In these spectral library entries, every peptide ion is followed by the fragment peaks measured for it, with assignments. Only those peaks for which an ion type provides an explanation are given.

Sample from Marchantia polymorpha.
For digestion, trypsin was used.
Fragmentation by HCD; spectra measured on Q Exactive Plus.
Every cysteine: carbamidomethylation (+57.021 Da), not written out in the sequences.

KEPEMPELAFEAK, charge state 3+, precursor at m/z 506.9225
102.055	24	imm E
104.053	82	imm M
120.081	100	imm F
129.102	86	y1-18
130.086	26	y1-17
147.113	42	y1
201.124	28	y2-17
218.150	74	y2
240.134	24	b2-18
258.144	26	b2
329.182	25	y3-18
443.736	19	y8-18^2+
452.740	44	y8^2+
484.240	94	b4
494.260	53	y4
565.298	74	y5
615.279	98	b5
678.383	74	y6
789.414	21	y7-18
807.429	37	y7
841.371	48	b7
904.474	51	y8
Confidence in the match: 99%